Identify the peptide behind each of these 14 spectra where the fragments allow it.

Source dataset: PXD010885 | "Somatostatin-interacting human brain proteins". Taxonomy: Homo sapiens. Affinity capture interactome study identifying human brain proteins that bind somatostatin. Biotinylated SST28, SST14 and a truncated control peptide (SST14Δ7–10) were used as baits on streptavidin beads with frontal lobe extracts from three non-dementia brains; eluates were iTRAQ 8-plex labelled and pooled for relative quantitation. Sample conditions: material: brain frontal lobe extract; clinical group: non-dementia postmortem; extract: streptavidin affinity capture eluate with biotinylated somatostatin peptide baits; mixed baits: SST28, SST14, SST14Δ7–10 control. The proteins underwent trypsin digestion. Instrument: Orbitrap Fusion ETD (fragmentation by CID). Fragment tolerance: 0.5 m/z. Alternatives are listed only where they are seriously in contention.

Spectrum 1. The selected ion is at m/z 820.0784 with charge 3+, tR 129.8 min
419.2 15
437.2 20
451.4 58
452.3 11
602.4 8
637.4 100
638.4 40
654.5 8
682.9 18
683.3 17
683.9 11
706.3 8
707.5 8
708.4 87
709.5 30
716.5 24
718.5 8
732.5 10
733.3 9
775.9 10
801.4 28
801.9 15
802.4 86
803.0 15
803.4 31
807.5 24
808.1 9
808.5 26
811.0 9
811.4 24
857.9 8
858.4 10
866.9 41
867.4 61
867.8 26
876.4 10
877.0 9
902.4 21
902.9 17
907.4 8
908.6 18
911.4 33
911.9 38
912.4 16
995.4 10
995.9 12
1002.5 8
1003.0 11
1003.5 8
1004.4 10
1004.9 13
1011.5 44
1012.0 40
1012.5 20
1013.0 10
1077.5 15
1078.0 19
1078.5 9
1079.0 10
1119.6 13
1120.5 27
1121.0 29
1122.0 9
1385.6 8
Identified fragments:
  451.4 y1
  637.4 y2
  708.4 y3
  807.5 y4
  908.6 y5
  877.0 y14^2+
  1011.5 y17^2+
  437.2 b4
  706.3 b7
  654.5 b14^2+
  682.9 b15^2+
  775.9 b16^2+
  911.9 b19^2+
  1004.9 b20^2+
  419.2 b4-18
  866.9 b18-18^2+
  902.4 b19-18^2+
  452.3 y1 M+1
  638.4 y2 M+1
  709.5 y3 M+1
Plausible peptides:
#1 YDSAPATDGSGTALGWTVAWK(itraq8) (90%)
Modifications: an iTRAQ 8-plex tag on K21; Intensity explained: 44%; Protein: Streptavidin (P22629); Precursor neutral mass: 2457.213 Da

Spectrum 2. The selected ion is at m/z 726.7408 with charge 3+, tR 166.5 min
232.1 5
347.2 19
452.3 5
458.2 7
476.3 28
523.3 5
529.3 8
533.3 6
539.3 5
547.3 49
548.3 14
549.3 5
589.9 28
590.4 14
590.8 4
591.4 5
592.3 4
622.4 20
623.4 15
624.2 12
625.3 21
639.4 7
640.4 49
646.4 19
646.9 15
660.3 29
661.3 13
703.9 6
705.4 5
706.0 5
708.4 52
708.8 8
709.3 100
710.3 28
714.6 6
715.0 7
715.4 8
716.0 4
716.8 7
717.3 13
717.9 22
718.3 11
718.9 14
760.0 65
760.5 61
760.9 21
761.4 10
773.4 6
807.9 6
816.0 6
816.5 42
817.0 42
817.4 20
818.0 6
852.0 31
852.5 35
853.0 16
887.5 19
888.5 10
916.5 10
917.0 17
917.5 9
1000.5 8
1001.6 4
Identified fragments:
  232.1 y2
  347.2 y3
  476.3 y4
  547.3 y5
  660.3 y6
  773.4 y7
  887.5 y8
  1000.5 y9
  715.4 y13^2+
  452.3 b1
  539.3 b2
  589.9 b8^2+
  646.4 b9^2+
  760.0 b11^2+
  816.5 b12^2+
  852.5 b13^2+
  916.5 b14^2+
  458.2 y4-18
  529.3 y5-18
  548.3 y5 M+1
  661.3 y6 M+1
  888.5 y8 M+1
  1001.6 y9 M+1
Plausible peptides:
#1 (itraq8)-FSPLTTNLINLLAEN(deam)GR (85%)
Modifications: an iTRAQ 8-plex tag on the N-terminus and deamidation on N15; Intensity explained: 38%; Protein: ATP synthase peripheral stalk subunit OSCP, mitochondrial (ATP5PO, P48047); Precursor neutral mass: 2177.201 Da

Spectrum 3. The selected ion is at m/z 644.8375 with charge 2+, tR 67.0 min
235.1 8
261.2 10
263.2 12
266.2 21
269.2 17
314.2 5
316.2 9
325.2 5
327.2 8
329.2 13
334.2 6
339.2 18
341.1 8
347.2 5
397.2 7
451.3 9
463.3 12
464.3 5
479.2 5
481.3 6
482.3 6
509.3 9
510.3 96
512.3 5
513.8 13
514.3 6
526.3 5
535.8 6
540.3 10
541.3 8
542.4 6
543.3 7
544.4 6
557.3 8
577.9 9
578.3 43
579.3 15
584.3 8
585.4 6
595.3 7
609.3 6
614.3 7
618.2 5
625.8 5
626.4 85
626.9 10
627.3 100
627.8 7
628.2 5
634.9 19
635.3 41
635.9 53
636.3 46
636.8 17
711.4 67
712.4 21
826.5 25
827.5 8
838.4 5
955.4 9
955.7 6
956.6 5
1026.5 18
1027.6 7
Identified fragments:
  451.3 y1
  614.3 y2
  711.4 y3
  826.5 y4
  955.4 y5
  1026.5 y6
  513.8 y6^2+
  595.3 y7^2+
  263.2 b2
  334.2 b3
  463.3 b4
  578.3 b5
  838.4 b7
  316.2 b3-18
  235.1 a2
  635.9 p-18^2+
  579.3 b5 M+1
  712.4 y3 M+1
  827.5 y4 M+1
  1027.6 y6 M+1
Plausible peptides:
#1 VYAEDPYK(itraq8) (99%)
Modifications: an iTRAQ 8-plex tag on K8; Intensity explained: 34%; Protein: Propionyl-CoA carboxylase alpha chain, mitochondrial (PCCA, P05165); Precursor neutral mass: 1287.660 Da

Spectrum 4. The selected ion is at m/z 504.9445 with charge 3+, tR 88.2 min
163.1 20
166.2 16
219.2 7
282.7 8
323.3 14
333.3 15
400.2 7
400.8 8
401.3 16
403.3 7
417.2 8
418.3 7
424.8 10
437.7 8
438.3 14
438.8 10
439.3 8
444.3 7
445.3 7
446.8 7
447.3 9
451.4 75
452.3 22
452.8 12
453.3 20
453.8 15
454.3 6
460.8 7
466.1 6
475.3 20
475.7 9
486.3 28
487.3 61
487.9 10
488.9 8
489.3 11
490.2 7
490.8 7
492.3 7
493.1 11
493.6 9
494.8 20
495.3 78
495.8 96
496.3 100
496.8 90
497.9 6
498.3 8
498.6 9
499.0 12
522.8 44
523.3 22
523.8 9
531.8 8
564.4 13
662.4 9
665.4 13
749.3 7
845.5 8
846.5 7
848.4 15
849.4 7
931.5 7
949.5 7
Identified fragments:
  451.4 y1
  564.4 y2
  282.7 y2^2+
  665.4 y3
  333.3 y3^2+
  487.3 b5
  749.3 b7
  848.4 b8
  424.8 b8^2+
  949.5 b9
  475.3 b9^2+
  531.8 b10^2+
  931.5 b9-18
  522.8 b10-18^2+
  499.0 p-18^3+
  452.3 y1 M+1
  849.4 b8 M+1
Plausible peptides:
#1 TAAENDFVTLK(itraq8) (99%)
Modifications: an iTRAQ 8-plex tag on K11; Intensity explained: 30%; Protein: Keratin, type II cytoskeletal 2 epidermal (KRT2, P35908); Precursor neutral mass: 1511.812 Da

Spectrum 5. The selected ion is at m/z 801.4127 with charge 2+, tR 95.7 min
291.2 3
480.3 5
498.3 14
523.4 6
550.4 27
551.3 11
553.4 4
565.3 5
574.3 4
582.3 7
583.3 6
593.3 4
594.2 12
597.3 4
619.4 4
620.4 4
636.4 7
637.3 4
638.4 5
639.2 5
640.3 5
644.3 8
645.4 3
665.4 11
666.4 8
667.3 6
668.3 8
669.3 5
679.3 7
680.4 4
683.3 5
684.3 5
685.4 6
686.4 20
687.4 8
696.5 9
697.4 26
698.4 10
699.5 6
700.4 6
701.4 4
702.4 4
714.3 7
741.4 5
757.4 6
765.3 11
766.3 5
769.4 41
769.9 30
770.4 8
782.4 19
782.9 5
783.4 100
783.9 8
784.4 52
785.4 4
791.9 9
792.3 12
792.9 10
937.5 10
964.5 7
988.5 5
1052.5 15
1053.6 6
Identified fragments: none
Plausible peptides: no reliable match
Precursor neutral mass: 1600.811 Da

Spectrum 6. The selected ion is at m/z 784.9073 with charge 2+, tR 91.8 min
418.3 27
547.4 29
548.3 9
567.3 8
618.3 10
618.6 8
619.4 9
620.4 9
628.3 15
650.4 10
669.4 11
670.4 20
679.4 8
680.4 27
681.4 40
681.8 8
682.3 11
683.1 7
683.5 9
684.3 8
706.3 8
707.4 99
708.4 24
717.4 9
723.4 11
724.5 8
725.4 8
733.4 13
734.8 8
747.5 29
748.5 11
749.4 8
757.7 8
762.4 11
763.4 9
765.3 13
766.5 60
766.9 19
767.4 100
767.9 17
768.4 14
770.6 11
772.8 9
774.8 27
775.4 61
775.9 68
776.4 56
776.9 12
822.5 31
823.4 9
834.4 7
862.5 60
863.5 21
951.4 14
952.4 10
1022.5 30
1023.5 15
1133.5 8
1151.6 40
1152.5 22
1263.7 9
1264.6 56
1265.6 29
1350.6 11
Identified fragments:
  707.4 y6
  822.5 y7
  951.4 y8
  1022.5 y9
  1151.6 y10
  418.3 b1
  547.4 b2
  618.3 b3
  747.5 b4
  862.5 b5
  1133.5 y10-18
  834.4 a5
  775.9 p-18^2+
  548.3 b2 M+1
  708.4 y6 M+1
  748.5 b4 M+1
  823.4 y7 M+1
  863.5 b5 M+1
  952.4 y8 M+1
  1023.5 y9 M+1
  1152.5 y10 M+1
Plausible peptides:
#1 (itraq8)-LEAEN(deam)NLAAYR (95%)
Modifications: an iTRAQ 8-plex tag on the N-terminus and deamidation on N5; Intensity explained: 41%; Protein: Glial fibrillary acidic protein (GFAP, P14136); Precursor neutral mass: 1567.800 Da

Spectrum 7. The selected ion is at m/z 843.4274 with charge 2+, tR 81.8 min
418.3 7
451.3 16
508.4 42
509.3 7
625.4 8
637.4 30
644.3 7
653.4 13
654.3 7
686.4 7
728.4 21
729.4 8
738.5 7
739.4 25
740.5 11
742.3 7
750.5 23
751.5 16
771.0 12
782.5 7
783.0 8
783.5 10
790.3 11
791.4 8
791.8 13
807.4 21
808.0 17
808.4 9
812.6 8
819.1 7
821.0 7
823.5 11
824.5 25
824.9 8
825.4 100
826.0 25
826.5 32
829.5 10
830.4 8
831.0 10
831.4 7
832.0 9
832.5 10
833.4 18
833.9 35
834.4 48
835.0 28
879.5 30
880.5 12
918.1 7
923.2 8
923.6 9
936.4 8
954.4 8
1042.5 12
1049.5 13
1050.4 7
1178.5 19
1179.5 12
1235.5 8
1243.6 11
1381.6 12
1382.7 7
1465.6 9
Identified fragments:
  451.3 y1
  508.4 y2
  637.4 y3
  750.5 y4
  879.5 y5
  1042.5 y6
  1243.6 y8
  808.0 y11^2+
  644.3 b6
  807.4 b7
  936.4 b8
  1049.5 b9
  1178.5 b10
  1235.5 b11
  790.3 b7-17
  834.4 p-18^2+
  509.3 y2 M+1
  880.5 y5 M+1
  1050.4 b9 M+1
  1179.5 b10 M+1
Plausible peptides:
#1 ALEESNYELEGK(itraq8) (99%)
Modifications: an iTRAQ 8-plex tag on K12; Intensity explained: 36%; Protein: Keratin, type I cytoskeletal 10 (KRT10, P13645); Precursor neutral mass: 1684.840 Da

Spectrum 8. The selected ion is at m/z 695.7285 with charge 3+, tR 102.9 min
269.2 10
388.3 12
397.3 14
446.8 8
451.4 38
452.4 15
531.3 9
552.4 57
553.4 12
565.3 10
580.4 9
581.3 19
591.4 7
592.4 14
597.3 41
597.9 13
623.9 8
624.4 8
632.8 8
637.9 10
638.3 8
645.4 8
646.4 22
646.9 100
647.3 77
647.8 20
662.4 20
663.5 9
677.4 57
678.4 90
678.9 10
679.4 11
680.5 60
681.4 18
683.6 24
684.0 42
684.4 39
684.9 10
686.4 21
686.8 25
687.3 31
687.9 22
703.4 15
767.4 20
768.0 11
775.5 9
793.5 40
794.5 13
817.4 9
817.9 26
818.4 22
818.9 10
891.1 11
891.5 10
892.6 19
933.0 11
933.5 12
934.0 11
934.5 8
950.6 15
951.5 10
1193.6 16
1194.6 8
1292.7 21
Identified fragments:
  451.4 y1
  552.4 y2
  680.5 y3
  793.5 y4
  397.3 y4^2+
  892.6 y5
  446.8 y5^2+
  817.4 y11^2+
  565.3 b2
  950.6 b5
  1193.6 b7
  597.3 b7^2+
  1292.7 b8
  646.9 b8^2+
  703.4 b9^2+
  767.4 b10^2+
  818.4 b11^2+
  662.4 y3-18
  775.5 y4-18
  933.5 b5-17
  637.9 b8-18^2+
  553.4 y2 M+1
  663.5 y3-18 M+1
  681.4 y3 M+1
  951.5 b5 M+1
  1194.6 b7 M+1
Plausible peptides:
#1 (itraq8)-FLEQQN(deam)QVLQTK(itraq8) (35%)
#2 (itraq8)-FLEQQNQ(deam)VLQTK(itraq8) (25%)
#3 (itraq8)-FLEQQ(deam)NQVLQTK(itraq8) (20%)
#4 (itraq8)-FLEQ(deam)QNQVLQTK(itraq8) (15%)
The fragments leave the site open.
Precursor neutral mass: 2084.164 Da

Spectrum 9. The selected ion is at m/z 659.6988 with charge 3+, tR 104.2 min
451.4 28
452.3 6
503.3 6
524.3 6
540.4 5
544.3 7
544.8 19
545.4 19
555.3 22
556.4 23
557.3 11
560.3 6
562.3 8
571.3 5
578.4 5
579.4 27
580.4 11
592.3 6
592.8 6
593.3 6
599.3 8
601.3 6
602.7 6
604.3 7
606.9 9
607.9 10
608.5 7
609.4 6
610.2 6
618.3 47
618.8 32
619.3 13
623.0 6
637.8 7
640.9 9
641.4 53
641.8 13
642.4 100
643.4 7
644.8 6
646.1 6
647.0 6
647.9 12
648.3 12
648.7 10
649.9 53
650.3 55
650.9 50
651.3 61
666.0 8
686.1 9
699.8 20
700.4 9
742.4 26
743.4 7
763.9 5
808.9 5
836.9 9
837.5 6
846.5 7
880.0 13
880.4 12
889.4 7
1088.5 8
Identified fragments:
  451.4 y1
  579.4 y2
  742.4 y3
  889.4 y4
  623.0 y7^2+
  604.3 b3
  846.5 b5
  1088.5 b7
  544.8 b7^2+
  618.3 b8^2+
  699.8 b9^2+
  763.9 b10^2+
  562.3 y2-17
  452.3 y1 M+1
  580.4 y2 M+1
  743.4 y3 M+1
Plausible peptides:
#1 (itraq8)-ALN(deam)EINQFYQK(itraq8) (85%)
Modifications: an iTRAQ 8-plex tag on the N-terminus, deamidation on N3 and an iTRAQ 8-plex tag on K11; Intensity explained: 24%; Protein: Alpha-S2-casein (CSN1S2, P02663); Precursor neutral mass: 1976.075 Da

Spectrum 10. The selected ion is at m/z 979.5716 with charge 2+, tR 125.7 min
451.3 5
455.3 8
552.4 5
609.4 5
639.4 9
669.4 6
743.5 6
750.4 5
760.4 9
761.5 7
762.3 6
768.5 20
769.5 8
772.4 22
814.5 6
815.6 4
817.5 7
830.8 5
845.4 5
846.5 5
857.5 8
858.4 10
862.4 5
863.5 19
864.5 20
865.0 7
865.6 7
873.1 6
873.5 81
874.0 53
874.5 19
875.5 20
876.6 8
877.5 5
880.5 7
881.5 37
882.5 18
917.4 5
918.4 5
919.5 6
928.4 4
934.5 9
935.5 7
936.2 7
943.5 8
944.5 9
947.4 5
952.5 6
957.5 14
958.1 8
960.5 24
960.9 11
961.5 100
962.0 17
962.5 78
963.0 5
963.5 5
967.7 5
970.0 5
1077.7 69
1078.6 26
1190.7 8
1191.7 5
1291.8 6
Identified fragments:
  451.3 y1
  639.4 y3
  1077.7 y7
  1291.8 y9
  760.4 y11^2+
  873.5 y13^2+
  960.5 y6-18
  768.5 y4 or b7
  863.5 b8-18 or y5-18
  864.5 y5-17 or y13-18^2+
  881.5 y5 or b8
  1078.6 y7 M+1
Plausible peptides:
#1 LVPELDTIVPLESTK(itraq8) (99%)
Modifications: an iTRAQ 8-plex tag on K15; Intensity explained: 34%; Protein: Propionyl-CoA carboxylase beta chain, mitochondrial (PCCB, P05166); Precursor neutral mass: 1957.129 Da

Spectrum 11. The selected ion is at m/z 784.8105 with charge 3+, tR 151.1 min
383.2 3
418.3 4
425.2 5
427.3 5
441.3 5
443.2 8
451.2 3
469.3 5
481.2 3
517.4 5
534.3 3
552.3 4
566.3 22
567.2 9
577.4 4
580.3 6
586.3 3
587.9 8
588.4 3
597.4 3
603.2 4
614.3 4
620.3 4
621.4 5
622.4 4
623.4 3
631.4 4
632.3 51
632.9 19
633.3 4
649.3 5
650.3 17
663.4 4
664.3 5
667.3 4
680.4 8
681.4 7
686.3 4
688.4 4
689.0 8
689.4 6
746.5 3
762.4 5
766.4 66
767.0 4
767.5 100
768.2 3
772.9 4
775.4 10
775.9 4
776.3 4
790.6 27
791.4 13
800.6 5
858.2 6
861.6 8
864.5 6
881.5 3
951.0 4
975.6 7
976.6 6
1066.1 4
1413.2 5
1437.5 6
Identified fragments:
  451.2 y1
  790.6 y4
  975.6 y6
  418.3 b1
  517.4 b2
  800.6 b5
  632.3 b10^2+
  689.0 b11^2+
  650.3 y10-18^2+
  767.5 y12-18^2+
  680.4 b11-18^2+ or b11-17^2+
  791.4 y4 M+1
Plausible peptides:
#1 (itraq8)-LVLGLSFSAALNAPIEK(itraq8) picked at isotope +1 (98%)
Modifications: an iTRAQ 8-plex tag on the N-terminus and an iTRAQ 8-plex tag on K17; Intensity explained: 42%; Protein: Methylcrotonoyl-CoA carboxylase beta chain, mitochondrial (MCCC2, Q9HCC0); Precursor neutral mass: 2351.410 Da (M+1 peak)

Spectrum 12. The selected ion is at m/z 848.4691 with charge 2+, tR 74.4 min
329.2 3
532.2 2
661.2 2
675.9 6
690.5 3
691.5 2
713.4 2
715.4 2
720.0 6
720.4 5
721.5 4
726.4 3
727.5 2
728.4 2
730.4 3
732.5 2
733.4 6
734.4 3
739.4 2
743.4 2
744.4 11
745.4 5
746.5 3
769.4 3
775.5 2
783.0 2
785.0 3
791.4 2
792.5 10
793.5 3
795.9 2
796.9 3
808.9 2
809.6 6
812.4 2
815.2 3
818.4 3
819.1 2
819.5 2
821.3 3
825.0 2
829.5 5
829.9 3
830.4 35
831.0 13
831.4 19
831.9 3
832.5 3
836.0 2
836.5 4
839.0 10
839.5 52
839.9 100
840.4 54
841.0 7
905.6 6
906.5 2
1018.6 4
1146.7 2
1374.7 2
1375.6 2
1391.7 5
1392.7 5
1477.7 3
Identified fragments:
  792.5 y4
  905.6 y5
  1018.6 y6
  1146.7 y7
  720.0 y9^2+
  791.4 b6
  532.2 b4-18
  661.2 b5-17
  839.9 p-18^2+
  840.4 p-17^2+
  793.5 y4 M+1
  906.5 y5 M+1
Plausible peptides:
#1 QEYEQLIAK(itraq8)NR (90%)
Modifications: an iTRAQ 8-plex tag on K9; Intensity explained: 40%; Protein: Keratin, type I cytoskeletal 9 (KRT9, P35527); Precursor neutral mass: 1694.924 Da

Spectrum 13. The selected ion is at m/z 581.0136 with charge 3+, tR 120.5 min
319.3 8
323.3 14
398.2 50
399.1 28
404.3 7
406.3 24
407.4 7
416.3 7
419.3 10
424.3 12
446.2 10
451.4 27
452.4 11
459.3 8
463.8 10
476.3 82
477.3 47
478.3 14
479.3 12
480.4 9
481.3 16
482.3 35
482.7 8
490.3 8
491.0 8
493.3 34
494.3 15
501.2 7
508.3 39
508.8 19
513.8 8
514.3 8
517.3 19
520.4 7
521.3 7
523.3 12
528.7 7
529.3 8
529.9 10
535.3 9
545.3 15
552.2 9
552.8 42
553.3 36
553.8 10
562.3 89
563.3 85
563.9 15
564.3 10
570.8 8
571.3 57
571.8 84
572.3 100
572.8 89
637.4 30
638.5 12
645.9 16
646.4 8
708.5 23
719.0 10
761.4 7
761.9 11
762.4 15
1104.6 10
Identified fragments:
  451.4 y1
  637.4 y2
  319.3 y2^2+
  708.5 y3
  404.3 y4^2+
  406.3 b1
  517.3 b7^2+
  1104.6 b8
  552.8 b8^2+
  645.9 b9^2+
  508.3 b7-18^2+
  562.3 a3
  407.4 b1 M+1
  452.4 y1 M+1
  638.5 y2 M+1
Plausible peptides:
#1 (itraq8)-TALGWTVAWK(itraq8) (99%)
Modifications: an iTRAQ 8-plex tag on the N-terminus and an iTRAQ 8-plex tag on K10; Intensity explained: 25%; Protein: Streptavidin (P22629); Precursor neutral mass: 1740.019 Da; Peptide ends: one end was not made by the enzyme

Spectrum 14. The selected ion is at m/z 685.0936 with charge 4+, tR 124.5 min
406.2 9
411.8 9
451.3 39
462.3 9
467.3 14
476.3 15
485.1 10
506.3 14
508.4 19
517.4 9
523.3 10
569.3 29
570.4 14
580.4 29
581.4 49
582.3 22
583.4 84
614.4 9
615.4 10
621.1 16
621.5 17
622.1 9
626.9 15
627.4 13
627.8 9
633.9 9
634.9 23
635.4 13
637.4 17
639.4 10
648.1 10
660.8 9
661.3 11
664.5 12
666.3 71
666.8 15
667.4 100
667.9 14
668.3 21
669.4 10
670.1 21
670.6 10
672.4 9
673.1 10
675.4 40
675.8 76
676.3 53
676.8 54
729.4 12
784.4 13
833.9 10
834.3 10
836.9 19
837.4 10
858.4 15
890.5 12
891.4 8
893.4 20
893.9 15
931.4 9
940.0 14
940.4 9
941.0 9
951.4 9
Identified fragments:
  451.3 y1
  614.4 y2
  729.4 y3
  858.4 y4
  836.9 y11^2+
  893.4 y12^2+
  406.2 b1
  951.4 b6
  833.9 b12^2+
  890.5 b13^2+
  940.0 b14^2+
Plausible peptides:
#1 (itraq8)-TSQNSELNNMQDLVEDYK(itraq8) picked at isotope +1 (85%)
Modifications: an iTRAQ 8-plex tag on the N-terminus and an iTRAQ 8-plex tag on K18; Intensity explained: 13%; Protein: Keratin, type II cytoskeletal 2 epidermal (KRT2, P35908); Precursor neutral mass: 2736.345 Da (M+1 peak)